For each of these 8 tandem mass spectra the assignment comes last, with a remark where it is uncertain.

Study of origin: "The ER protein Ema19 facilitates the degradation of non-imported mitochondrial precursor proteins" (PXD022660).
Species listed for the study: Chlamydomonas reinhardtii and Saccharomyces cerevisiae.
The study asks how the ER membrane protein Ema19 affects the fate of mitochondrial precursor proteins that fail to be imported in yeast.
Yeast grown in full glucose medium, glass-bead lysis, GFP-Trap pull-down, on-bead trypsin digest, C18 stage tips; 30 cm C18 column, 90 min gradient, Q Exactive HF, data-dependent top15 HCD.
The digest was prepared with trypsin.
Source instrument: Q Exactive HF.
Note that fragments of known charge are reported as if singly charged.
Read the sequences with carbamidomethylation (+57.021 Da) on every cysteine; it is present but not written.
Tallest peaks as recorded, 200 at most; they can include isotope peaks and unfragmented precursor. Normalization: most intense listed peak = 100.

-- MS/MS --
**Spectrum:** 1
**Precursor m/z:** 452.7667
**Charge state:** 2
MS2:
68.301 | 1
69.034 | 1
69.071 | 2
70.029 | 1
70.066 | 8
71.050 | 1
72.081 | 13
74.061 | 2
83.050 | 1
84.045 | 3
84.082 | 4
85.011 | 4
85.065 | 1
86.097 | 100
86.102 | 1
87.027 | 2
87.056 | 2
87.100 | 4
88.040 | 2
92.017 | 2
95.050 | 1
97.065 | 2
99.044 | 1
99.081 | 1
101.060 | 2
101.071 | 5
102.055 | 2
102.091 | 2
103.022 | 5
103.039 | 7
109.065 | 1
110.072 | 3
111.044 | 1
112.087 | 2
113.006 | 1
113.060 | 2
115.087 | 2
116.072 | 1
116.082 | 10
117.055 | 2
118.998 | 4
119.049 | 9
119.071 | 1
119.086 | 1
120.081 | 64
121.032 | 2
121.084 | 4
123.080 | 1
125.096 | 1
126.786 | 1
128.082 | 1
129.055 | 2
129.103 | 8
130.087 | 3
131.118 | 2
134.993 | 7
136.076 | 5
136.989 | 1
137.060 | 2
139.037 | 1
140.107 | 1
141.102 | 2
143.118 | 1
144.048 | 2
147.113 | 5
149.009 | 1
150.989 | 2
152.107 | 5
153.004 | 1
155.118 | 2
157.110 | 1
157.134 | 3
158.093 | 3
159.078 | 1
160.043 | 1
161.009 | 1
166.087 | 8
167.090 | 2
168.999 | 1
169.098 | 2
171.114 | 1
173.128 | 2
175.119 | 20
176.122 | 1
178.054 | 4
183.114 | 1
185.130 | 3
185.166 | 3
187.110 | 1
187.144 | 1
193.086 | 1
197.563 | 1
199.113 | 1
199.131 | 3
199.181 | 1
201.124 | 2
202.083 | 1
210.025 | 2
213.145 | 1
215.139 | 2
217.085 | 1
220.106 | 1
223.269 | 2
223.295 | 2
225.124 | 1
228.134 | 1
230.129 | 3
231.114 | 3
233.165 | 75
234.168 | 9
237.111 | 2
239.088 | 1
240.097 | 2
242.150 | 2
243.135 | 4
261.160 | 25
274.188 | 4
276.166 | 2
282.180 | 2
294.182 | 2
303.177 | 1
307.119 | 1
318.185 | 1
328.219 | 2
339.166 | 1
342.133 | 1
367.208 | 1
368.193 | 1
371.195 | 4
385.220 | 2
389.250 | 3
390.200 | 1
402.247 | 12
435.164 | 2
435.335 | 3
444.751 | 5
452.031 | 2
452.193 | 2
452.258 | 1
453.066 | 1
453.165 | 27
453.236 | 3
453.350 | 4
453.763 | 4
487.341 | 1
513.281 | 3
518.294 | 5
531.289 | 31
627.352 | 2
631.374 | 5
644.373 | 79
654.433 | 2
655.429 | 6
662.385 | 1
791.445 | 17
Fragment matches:
mz,ion
72.081,immonium V
84.045,immonium E-H2O
86.097,immonium L/I
101.071,immonium Q
102.055,immonium E
112.087,immonium R-NH3
120.081,immonium F
121.084,immonium F iso1
157.110,y1-H2O
158.093,y1-NH3
175.119,y1
176.122,y1 iso1
215.139,internal LE-CO
225.124,internal LE-H2O
228.134,internal QV
233.165,a2
234.168,a2 iso1
243.135,internal LE
261.160,b2
274.188,y2
371.195,internal LEQ
385.220,y3-NH3
390.200,internal FLE
402.247,y3
513.281,y4-H2O
531.289,y4
627.352,y5-NH3
644.373,y5
791.445,y6
Best hit: LFLEQVR, probable, 95%

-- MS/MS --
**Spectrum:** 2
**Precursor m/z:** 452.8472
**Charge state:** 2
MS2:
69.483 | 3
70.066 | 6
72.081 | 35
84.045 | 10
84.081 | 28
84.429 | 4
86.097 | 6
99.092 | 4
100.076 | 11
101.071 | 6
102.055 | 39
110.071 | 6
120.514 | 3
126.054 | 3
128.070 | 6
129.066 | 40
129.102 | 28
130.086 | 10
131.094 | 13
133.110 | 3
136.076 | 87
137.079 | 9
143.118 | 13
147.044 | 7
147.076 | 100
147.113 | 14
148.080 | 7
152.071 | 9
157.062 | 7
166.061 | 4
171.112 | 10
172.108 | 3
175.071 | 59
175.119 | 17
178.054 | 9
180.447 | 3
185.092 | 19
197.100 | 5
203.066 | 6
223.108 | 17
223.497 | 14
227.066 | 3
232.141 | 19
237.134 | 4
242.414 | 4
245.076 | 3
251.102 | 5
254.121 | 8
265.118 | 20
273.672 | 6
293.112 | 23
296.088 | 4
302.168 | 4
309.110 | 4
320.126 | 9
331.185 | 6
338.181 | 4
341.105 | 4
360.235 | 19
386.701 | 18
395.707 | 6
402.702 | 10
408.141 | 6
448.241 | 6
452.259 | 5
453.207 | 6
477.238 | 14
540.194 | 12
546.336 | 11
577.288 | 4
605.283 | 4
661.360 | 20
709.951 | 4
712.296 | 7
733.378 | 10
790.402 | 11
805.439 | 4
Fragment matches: -
Best hit: unassigned

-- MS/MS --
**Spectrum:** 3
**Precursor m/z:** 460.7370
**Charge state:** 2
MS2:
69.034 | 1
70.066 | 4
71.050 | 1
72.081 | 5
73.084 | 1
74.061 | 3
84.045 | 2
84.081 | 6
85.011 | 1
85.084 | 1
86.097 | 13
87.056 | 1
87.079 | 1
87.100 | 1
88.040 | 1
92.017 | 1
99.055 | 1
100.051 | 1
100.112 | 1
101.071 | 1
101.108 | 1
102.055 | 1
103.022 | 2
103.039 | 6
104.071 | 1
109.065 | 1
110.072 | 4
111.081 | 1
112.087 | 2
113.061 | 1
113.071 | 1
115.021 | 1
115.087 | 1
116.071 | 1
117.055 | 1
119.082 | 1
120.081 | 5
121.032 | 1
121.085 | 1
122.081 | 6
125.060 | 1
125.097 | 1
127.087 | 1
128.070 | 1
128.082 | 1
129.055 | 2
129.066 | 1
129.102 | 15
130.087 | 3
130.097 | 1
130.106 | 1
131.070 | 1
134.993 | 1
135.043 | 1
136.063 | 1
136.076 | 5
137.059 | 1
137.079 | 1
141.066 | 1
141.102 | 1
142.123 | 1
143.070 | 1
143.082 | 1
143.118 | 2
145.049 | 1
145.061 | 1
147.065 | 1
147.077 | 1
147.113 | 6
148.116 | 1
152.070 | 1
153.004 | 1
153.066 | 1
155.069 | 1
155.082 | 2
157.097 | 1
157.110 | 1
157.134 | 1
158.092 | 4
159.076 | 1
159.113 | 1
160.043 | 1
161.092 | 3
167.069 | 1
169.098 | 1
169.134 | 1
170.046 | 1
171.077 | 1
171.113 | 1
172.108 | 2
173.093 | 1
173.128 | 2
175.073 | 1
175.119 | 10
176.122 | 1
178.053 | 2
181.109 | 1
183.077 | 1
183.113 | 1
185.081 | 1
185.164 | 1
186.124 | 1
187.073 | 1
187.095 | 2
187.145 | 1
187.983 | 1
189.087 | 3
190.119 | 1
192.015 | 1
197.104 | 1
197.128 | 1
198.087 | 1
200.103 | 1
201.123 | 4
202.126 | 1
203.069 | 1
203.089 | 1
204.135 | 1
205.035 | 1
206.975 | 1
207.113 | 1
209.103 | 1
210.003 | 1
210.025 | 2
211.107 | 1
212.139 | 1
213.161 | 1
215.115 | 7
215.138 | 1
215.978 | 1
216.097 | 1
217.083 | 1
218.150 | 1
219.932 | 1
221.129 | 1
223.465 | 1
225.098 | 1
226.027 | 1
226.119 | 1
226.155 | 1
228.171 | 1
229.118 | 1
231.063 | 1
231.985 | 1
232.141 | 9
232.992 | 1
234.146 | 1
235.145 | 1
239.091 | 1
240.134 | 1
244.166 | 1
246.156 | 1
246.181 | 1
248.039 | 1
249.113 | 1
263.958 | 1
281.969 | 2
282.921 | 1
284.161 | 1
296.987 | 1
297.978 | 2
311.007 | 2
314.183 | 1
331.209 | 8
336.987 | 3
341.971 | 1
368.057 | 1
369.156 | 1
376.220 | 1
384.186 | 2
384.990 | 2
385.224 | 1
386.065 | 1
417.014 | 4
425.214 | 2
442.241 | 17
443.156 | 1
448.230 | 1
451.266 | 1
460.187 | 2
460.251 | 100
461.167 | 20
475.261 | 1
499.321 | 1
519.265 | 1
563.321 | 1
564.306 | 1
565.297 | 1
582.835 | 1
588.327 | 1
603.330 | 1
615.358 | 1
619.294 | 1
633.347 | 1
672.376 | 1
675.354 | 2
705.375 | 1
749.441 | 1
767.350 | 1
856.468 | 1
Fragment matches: -
Best hit: no reliable match

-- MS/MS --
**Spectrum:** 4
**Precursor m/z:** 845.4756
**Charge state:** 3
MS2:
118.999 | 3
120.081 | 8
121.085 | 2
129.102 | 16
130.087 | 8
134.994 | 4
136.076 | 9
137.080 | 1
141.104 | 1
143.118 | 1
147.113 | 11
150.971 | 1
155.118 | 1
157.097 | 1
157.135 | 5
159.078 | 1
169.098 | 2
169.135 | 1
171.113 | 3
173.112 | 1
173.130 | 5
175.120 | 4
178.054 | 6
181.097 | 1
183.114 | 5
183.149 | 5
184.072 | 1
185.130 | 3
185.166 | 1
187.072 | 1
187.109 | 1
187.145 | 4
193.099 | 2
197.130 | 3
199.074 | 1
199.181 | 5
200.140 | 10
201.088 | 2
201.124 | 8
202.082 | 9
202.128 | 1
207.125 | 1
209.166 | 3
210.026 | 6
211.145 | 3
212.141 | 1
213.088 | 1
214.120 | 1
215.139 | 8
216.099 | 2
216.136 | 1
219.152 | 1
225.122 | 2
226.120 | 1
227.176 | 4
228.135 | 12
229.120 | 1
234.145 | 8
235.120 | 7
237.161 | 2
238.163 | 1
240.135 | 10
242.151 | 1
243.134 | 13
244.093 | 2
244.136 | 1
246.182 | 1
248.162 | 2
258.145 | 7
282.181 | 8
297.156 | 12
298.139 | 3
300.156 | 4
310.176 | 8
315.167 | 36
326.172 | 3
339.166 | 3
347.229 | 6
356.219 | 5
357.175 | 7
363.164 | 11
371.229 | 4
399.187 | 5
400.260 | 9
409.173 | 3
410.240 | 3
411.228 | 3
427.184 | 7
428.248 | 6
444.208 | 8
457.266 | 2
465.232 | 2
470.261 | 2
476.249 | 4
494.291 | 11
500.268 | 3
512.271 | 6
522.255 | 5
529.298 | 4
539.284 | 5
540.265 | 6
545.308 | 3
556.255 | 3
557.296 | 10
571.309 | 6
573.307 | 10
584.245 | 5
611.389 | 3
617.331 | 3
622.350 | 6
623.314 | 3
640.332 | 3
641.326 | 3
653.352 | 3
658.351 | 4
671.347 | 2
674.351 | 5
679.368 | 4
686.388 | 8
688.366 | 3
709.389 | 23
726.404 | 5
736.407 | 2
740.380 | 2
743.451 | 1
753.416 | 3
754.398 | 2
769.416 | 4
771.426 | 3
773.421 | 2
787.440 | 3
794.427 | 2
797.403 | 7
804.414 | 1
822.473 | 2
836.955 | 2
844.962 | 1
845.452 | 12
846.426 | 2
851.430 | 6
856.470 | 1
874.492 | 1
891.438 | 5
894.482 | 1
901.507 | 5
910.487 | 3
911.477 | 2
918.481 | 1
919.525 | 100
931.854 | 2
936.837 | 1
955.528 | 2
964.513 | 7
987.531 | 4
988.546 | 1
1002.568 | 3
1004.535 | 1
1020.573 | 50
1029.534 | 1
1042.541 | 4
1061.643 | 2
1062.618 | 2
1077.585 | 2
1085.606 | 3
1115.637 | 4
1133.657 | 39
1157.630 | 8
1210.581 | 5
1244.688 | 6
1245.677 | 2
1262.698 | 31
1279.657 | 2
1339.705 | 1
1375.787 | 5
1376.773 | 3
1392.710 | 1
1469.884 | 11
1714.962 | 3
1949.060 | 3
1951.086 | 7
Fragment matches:
mz,ion
120.081,immonium F
121.085,immonium F iso1
129.102,y1-H2O
130.087,y1-NH3
136.076,immonium Y
137.080,immonium Y iso1
143.118,a2
147.113,y1
171.113,b2
258.145,a3
617.331,b6
674.351,y5
688.366,b7
851.430,b8
964.513,b9
1469.884,y12
Best hit: VADFIAAYITLPIFLVLWFGHK, outside chance, 35%

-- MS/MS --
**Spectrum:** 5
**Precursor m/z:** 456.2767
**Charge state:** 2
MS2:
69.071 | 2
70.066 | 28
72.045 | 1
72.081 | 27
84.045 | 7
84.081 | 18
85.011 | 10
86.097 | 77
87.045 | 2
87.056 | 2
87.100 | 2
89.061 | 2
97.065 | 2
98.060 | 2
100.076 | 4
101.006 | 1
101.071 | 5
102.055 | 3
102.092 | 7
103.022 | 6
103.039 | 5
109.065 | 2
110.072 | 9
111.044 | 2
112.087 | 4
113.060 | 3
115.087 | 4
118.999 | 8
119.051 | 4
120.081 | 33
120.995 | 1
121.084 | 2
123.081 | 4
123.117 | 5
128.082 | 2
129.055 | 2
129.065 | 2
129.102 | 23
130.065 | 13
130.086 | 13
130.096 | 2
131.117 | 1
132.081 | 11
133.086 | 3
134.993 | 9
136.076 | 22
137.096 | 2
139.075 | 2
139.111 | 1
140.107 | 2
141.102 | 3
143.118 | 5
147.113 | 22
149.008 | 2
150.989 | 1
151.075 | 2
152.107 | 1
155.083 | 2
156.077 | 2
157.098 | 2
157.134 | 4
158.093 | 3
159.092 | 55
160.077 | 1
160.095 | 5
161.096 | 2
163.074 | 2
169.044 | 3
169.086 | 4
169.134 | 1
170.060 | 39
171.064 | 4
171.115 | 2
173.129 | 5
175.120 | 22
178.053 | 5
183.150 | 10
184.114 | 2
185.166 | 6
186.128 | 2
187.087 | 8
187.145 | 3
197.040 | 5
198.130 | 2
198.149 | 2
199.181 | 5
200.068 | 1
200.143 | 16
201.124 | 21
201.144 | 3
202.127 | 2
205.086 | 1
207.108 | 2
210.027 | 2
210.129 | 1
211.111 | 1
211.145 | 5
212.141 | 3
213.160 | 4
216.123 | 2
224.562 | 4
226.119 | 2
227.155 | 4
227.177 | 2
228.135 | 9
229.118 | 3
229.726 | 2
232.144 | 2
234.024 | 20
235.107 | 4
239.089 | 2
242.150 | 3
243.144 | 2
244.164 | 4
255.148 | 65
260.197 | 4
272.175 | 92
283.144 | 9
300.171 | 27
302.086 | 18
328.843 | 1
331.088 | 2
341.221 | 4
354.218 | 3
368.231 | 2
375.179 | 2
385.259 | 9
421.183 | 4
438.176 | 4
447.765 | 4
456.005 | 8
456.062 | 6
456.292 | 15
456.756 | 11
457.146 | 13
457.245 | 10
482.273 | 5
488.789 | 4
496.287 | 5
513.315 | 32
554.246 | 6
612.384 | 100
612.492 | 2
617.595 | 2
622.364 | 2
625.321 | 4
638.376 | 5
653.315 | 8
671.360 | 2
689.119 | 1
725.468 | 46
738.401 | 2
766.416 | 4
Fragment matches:
mz,ion
70.066,immonium P
72.081,immonium V
84.045,immonium Q-NH3
86.097,immonium L/I
87.100,immonium L/I iso1
101.071,immonium Q
112.087,immonium R-NH3
158.093,y1-NH3
159.092,immonium W
160.095,immonium W iso1
175.120,y1
183.150,internal IP-CO
185.166,internal LV-CO
211.145,internal IP
213.160,internal LV
228.135,internal VQ
242.150,internal QI
255.148,y2-NH3
272.175,y2
300.171,b2
341.221,internal LVQ
368.231,y3-NH3
385.259,y3
447.765,parent-NH3²⁺
496.287,y4-NH3
513.315,y4
612.384,y5
725.468,y6
Best hit: WLVQIPR, probable, 95%

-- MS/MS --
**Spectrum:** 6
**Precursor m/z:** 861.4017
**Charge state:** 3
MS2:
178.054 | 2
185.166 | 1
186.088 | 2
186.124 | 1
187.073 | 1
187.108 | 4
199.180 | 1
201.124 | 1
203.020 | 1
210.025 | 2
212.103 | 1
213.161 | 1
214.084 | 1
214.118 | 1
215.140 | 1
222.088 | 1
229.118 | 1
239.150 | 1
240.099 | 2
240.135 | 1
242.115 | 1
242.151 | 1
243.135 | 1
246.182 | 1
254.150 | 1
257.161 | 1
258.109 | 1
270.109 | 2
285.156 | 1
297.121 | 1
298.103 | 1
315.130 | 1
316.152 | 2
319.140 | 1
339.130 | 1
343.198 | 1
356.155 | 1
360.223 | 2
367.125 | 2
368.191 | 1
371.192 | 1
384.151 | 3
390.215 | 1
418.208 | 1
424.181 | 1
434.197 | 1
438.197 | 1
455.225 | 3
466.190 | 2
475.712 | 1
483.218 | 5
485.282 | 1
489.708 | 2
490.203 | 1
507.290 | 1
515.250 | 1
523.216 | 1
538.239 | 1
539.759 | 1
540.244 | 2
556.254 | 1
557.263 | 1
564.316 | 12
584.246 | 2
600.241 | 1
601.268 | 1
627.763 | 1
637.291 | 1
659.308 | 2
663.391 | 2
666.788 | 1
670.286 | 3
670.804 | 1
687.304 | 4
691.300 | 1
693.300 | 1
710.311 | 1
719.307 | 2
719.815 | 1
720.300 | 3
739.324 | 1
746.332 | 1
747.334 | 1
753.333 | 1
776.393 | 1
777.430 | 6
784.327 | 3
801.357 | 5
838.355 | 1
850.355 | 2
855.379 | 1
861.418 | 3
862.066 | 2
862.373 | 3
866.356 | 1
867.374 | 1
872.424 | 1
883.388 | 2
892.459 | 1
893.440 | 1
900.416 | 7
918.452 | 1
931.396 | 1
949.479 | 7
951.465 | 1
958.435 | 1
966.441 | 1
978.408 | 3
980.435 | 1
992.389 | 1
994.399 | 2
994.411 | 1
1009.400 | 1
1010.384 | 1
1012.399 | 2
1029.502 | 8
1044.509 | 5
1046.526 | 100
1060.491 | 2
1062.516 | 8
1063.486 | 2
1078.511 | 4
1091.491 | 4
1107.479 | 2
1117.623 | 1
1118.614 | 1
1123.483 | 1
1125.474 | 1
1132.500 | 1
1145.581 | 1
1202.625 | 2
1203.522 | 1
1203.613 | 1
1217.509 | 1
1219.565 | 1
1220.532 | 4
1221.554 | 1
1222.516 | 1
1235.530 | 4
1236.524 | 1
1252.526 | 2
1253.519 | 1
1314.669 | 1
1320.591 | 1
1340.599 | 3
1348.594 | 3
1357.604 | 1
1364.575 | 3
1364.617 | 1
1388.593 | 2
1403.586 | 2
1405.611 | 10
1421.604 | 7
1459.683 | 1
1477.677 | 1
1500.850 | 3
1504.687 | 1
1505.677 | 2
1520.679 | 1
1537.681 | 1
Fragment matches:
mz,ion
254.150,b4²⁺
507.290,b4
539.759,b10²⁺
564.316,b5
693.300,y6
746.332,y7-H2O
893.440,b8
1060.491,b10-H2O
1078.511,b10
1504.687,y14
Best hit: HRRGGDDVGQDGVPSWVADVGCSR, uncertain, 60%

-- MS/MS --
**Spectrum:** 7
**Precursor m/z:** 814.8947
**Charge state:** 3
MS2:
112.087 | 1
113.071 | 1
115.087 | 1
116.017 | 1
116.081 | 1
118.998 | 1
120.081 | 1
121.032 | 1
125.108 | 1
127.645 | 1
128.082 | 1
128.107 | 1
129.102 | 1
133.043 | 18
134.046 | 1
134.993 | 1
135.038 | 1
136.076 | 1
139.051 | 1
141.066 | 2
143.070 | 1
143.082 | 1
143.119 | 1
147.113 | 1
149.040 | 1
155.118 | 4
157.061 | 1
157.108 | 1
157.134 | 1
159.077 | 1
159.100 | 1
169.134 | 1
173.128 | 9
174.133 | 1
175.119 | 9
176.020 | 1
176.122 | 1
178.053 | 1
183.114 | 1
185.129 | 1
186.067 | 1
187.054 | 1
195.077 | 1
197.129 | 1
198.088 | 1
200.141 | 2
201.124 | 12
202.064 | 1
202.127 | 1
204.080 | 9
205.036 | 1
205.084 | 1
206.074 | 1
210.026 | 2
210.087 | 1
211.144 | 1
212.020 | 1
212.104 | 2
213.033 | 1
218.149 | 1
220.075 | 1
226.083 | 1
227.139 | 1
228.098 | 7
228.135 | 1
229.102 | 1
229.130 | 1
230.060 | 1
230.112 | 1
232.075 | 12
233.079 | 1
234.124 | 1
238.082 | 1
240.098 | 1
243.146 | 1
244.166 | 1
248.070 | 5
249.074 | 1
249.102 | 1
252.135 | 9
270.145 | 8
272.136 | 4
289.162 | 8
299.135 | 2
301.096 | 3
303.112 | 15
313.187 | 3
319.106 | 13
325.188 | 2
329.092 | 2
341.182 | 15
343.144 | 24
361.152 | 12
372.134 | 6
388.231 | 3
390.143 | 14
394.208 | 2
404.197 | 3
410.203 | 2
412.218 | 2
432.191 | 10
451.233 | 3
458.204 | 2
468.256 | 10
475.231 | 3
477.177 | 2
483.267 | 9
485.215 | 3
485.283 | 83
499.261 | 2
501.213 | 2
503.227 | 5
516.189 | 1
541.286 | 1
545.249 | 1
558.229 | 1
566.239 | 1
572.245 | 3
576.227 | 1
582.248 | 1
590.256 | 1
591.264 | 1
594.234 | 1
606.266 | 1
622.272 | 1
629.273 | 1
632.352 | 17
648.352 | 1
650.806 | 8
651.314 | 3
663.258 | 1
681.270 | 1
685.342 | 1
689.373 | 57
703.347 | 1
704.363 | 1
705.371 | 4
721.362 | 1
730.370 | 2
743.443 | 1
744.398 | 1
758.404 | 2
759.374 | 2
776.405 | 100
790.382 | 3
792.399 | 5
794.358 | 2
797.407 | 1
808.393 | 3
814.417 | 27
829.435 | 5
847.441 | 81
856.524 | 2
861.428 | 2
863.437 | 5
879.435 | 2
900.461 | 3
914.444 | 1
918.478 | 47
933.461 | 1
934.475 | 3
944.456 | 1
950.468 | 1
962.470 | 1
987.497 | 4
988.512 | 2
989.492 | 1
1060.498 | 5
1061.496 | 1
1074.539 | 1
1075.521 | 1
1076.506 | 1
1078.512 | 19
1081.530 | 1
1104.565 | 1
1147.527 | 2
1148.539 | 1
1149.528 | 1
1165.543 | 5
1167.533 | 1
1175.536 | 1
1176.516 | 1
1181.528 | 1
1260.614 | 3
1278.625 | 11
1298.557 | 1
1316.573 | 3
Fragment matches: -
Best hit: no peptide assigned

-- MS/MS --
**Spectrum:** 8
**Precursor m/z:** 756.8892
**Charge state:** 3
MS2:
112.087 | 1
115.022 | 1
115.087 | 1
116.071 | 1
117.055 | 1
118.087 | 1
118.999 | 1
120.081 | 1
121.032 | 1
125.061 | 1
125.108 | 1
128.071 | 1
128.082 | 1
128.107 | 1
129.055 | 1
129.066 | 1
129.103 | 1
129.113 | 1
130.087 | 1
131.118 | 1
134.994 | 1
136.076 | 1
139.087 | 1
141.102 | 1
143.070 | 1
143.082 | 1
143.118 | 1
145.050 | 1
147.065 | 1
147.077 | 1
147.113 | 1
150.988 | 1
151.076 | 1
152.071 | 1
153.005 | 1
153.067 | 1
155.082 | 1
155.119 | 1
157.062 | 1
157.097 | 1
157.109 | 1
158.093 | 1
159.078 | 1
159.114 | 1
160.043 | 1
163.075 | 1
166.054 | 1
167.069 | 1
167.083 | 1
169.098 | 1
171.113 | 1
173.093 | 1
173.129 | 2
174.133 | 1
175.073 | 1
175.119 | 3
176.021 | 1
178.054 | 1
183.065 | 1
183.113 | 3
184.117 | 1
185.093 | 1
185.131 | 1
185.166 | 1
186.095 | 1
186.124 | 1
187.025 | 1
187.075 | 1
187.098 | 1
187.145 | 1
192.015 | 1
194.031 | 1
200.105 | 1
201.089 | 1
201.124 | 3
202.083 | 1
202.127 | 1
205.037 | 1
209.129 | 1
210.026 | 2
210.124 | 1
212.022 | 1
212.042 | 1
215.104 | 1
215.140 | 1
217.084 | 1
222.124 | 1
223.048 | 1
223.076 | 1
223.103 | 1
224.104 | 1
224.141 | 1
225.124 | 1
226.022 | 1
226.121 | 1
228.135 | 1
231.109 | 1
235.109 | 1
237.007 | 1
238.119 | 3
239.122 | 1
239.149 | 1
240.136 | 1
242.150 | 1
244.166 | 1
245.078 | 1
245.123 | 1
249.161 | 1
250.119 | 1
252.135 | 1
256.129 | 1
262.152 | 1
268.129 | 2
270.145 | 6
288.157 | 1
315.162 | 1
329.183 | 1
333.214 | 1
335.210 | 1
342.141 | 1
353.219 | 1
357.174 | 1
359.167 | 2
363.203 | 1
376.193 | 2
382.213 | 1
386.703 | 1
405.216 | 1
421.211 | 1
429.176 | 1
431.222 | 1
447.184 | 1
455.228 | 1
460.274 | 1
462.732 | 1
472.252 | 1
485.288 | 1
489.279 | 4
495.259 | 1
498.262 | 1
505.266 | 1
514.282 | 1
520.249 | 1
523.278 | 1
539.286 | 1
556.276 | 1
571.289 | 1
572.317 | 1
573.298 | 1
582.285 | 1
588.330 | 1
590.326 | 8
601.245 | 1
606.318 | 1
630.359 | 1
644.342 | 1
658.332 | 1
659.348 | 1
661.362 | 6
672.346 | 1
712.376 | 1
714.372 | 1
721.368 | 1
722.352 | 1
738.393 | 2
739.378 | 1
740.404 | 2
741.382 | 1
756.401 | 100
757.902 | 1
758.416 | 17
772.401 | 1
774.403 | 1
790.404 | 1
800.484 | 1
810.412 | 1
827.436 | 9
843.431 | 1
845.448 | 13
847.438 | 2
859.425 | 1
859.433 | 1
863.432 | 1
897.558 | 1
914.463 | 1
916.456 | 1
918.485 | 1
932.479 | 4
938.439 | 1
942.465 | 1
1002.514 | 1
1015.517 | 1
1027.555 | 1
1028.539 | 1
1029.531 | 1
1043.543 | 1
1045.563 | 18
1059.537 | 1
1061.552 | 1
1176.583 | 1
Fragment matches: -
Best hit: no confident match